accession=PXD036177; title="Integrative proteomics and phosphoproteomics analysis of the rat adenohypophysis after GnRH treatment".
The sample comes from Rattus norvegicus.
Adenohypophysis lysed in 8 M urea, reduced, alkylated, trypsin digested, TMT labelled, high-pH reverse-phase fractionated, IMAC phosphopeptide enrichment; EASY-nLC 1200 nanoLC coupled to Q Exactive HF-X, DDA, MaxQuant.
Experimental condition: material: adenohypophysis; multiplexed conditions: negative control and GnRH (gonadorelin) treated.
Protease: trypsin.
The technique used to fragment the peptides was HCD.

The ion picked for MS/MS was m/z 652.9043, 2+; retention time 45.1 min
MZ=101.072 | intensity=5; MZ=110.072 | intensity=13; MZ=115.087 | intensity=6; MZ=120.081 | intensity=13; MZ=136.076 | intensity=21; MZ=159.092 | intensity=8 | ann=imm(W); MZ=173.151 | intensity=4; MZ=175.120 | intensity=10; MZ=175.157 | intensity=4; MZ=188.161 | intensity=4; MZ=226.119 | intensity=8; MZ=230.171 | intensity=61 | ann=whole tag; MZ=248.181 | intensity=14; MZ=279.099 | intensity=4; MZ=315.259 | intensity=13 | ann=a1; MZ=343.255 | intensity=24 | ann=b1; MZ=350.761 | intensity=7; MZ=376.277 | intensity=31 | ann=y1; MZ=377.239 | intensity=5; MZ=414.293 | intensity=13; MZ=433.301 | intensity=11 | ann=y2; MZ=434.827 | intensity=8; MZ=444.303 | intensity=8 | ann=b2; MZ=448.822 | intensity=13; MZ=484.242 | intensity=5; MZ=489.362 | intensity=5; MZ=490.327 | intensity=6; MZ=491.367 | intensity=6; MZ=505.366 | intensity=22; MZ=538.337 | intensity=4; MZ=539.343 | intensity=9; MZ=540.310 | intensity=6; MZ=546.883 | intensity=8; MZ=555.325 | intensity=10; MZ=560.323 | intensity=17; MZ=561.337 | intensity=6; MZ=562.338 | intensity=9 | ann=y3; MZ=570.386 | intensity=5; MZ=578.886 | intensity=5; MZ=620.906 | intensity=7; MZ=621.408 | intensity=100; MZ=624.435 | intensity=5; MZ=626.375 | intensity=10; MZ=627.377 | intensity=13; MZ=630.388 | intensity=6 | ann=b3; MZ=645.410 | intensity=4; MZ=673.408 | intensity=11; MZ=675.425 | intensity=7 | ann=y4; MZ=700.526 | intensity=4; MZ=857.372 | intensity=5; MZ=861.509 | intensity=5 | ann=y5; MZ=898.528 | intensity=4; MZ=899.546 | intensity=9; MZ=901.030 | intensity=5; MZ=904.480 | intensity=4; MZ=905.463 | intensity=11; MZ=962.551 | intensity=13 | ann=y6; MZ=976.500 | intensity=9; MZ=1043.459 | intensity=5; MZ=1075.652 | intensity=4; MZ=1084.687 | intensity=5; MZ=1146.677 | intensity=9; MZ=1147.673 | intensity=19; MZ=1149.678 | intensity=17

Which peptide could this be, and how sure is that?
{"[+229.1629]-ITWIEGK[+229.1629]": "99%"}